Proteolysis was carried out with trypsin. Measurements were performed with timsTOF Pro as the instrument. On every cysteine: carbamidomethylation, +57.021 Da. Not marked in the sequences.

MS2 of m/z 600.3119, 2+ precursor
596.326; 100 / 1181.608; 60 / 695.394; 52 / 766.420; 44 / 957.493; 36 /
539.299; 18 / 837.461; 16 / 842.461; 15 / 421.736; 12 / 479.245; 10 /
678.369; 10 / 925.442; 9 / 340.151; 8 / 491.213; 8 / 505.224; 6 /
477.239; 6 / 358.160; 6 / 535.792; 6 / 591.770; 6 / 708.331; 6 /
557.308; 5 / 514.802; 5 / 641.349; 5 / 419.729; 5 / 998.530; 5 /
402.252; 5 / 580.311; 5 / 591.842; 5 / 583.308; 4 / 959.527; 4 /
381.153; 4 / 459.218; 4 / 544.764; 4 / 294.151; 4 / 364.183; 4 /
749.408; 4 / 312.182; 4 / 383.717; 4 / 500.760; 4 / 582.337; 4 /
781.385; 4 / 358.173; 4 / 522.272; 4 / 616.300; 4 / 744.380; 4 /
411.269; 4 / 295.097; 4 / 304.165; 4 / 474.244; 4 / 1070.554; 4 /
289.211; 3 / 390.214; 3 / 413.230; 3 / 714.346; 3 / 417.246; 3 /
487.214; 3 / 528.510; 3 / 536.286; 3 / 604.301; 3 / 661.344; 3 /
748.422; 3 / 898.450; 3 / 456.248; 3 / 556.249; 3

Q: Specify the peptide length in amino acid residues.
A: 10 residues in total.

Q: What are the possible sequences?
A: ELDFVGHQVR 99%

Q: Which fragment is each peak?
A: 304.165 internal FVG; 340.151 b3-H2O; 358.160 b3; 402.252 y3; 413.230 y7-NH3++; 421.736 y7++; 479.245 y8++; 487.214 b4-H2O; 505.224 b4; 522.272 y4-NH3; 535.792 y9++; 539.299 y4; 596.326 y5; 604.301 b5; 678.369 y6-NH3; 695.394 y6; 842.461 y7; 957.493 y8; 1070.554 y9

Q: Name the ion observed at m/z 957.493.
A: That's y8 at m/z 957.493, in other words the last 8 residues (DFVGHQVR), charge 1+.

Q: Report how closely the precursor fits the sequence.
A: Compared with the calculated m/z (600.3120), the error amounts to -0.2 ppm.